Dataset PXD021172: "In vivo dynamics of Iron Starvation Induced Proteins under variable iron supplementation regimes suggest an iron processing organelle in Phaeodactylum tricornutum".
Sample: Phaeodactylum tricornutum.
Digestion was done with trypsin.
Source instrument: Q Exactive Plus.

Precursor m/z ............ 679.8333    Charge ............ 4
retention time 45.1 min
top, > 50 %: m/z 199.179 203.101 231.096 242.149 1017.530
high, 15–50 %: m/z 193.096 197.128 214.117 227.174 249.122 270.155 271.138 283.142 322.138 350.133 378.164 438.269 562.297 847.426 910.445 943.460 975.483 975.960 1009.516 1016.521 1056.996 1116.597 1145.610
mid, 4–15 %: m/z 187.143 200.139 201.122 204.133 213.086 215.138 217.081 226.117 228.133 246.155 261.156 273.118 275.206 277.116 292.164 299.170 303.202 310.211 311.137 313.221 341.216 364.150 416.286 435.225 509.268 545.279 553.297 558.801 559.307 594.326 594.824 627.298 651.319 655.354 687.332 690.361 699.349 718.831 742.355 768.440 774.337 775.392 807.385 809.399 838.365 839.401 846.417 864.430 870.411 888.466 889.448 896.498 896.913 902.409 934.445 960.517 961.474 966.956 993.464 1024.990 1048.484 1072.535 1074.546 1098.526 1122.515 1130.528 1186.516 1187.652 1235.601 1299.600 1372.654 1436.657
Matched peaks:
ion	m/z
y2 +KK	275.206
y3 +Y	438.269
y4 +D	553.297
y5 +H	690.361
y7 +GY	910.445
y9 +EM(ox)	1186.516
y10 +I	1299.600
y11 +H	1436.657
y11^2	718.831
y13^2 +IQ	839.401
y17^2	1056.996
y18^2 +F	1130.528
b2 +LL	227.174
y9-64	1122.515
y10-64	1235.601
y11-64	1372.654
y12-17^2	774.337
y16-17^2	966.956
y17-64^2	1024.990
y17-17^2	1048.484
y18-64^2	1098.526
b3-18	310.211
a2	199.179
internal-GTN	273.118
internal-YGT	322.138
internal-TEF	378.164
Match: LLTEFYGTNIQHIEM(ox)GYHDYKK
Est. probability: 99%
Next best: none in contention
Mods: oxidation on M15
Elemental formula: C124H182N30O37S
Theoretical neutral mass: 2715.3003 Da
Intensity explained: 26%
Species: Phaeodactylum tricornutum
Precursor neutral mass: 2715.304 Da
Likely interfering peptide: GIAVGIFHPGFNK (2+, m/z 678.87): b3 242.149, y2 261.156, b4 341.216, y5 562.297, y7 846.417, y9 1016.521